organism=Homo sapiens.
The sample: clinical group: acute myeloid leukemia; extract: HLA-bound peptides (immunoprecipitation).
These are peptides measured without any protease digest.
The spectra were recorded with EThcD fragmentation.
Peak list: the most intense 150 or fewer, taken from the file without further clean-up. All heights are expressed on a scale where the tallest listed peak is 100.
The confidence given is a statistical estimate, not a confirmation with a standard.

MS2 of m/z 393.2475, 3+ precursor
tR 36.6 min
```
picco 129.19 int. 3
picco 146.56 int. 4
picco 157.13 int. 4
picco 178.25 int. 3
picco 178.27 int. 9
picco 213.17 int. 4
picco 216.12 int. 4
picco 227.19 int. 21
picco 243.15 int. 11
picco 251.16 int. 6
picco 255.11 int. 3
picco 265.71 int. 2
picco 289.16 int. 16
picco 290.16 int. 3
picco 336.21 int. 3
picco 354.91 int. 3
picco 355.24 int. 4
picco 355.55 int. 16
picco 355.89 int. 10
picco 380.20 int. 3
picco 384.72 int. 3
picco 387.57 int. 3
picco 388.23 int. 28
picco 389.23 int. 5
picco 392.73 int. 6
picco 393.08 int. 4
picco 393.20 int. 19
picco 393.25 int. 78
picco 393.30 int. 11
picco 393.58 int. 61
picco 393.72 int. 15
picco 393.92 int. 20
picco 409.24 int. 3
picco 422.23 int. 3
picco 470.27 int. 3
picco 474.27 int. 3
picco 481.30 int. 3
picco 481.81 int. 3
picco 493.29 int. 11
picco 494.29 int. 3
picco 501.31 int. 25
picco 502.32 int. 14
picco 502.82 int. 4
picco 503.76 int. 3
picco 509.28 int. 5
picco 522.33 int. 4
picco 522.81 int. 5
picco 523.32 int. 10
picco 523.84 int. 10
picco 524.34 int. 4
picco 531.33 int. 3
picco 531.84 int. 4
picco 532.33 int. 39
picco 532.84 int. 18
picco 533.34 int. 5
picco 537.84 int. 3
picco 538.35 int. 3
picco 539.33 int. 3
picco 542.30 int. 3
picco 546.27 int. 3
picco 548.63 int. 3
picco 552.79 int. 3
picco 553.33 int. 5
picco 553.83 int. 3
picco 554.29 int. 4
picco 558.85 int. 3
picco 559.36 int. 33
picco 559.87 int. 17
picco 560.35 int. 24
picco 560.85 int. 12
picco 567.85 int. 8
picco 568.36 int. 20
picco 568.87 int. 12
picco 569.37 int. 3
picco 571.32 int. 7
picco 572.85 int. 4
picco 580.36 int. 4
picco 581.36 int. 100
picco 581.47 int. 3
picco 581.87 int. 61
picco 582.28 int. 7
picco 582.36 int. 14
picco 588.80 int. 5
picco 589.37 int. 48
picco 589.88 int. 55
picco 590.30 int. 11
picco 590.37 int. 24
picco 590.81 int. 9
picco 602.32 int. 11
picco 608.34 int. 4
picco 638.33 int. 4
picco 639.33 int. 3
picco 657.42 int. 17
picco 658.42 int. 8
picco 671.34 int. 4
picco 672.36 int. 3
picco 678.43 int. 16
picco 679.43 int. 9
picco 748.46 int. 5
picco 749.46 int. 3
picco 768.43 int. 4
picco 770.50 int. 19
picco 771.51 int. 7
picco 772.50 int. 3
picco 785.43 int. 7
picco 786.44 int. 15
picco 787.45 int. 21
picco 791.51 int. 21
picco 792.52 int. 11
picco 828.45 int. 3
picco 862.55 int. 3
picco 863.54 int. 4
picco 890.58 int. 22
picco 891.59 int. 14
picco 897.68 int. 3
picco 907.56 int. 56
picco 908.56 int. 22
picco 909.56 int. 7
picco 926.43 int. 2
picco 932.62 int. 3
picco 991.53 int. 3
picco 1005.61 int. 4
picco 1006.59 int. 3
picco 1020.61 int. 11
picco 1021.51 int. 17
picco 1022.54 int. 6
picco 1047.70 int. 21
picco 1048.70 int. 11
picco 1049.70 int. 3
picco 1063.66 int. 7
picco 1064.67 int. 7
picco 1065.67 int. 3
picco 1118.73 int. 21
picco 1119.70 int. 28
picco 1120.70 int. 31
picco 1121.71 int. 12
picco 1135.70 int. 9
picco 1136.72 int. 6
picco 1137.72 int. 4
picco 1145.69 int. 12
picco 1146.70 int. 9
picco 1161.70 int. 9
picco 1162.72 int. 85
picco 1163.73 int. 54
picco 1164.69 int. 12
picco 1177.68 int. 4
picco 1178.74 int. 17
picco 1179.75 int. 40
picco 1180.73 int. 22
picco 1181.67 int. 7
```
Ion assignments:
538.35	y_4
354.91	y_8 3+
409.24	z_3 +HRI
522.33	z_4 +I
678.43	z_5 +R
791.51	z_6 +L
890.58	z_7 +V
523.84	z_8 2+ +R
289.16	c_2 +DR
388.23	c_3 +V
501.31	c_4 +L
251.16	c_4 2+
657.42	c_5 +R
770.50	c_6 +I
907.56	c_7 +H
1063.66	c_8 +R
532.33	c_8 2+
792.52	z_6+H
891.59	z_7+H
1047.70	z_8+H
255.11	b_2-NH3
387.57	parent-NH3 3+
393.25	parent 3+
589.37	parent 2+
290.16	c_2 isotope
355.24	y_8 3+ isotope
389.23	c_3 isotope
393.58	parent 3+ isotope
393.92	parent 3+ 2nd isotope
502.32	c_4 isotope
524.34	z_8 2+ isotope
532.84	c_8 2+ isotope
533.34	c_8 2+ 2nd isotope
658.42	c_5 isotope
679.43	z_5 isotope
771.51	c_6 isotope
908.56	c_7 isotope
909.56	c_7 2nd isotope
1048.70	z_8+H isotope
1049.70	z_8+H 2nd isotope
Leading candidate: DRVLRIHRI
Conf.: near certain
Calculated monoisotopic mass: 1176.7204 Da | Mass error: +0.3 ppm | Explained intensity: 35% | Bonds covered: 8 of 8 | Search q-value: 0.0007 | Source protein: WD repeat-containing protein 74 (WDR74, Q6RFH5) | Species: Homo sapiens | Residues the ladder does not order: none